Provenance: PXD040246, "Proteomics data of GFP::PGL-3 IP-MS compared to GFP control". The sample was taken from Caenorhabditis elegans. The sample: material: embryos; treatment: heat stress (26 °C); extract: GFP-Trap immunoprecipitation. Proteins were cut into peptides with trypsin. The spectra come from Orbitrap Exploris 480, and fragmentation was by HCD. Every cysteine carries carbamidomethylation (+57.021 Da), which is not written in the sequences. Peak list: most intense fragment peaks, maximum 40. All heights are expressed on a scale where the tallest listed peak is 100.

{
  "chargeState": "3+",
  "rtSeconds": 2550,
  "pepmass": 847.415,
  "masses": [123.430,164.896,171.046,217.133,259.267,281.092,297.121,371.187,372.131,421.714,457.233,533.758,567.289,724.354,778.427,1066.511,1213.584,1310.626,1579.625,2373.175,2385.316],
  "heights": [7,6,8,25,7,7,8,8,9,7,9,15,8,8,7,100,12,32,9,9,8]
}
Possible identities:
1) QELSTSITAQGNPFPTTEAQTYR [tentative]
Neutral mass: 2539.223 Da
Peak assignments:
| m/z | ion |
|---|---|
| 371.187 | b3 |
| 533.758 | y9²⁺ |
| 567.289 | y4 |
| 1066.511 | y9 |
| 1213.584 | y10 |
| 1310.626 | y11 |